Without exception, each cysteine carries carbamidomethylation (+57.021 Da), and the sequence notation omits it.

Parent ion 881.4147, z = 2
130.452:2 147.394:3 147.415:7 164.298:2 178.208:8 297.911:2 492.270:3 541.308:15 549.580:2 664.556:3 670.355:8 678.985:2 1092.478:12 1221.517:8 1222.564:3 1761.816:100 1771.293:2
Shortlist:
- IECGTRYPDEPPTAR: tentative, 60%
Annotation:
* 541.308 = y5
* 670.355 = y6
* 1092.478 = b9
* 1221.517 = b10
* 1761.816 = p

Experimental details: Organisms in this study: Spodoptera frugiperda and Trichoplusia ni. Sample details: strain: High Five; material: cells; extract: tryptic peptides, high pH reversed-phase prefractionated; method: MaxQuant Andromeda peak list, HCD FTMS. Peptides were produced with trypsin as the protease. These are deconvoluted peaks, so an ion of higher charge, the precursor included, can appear at its 1+ m/z.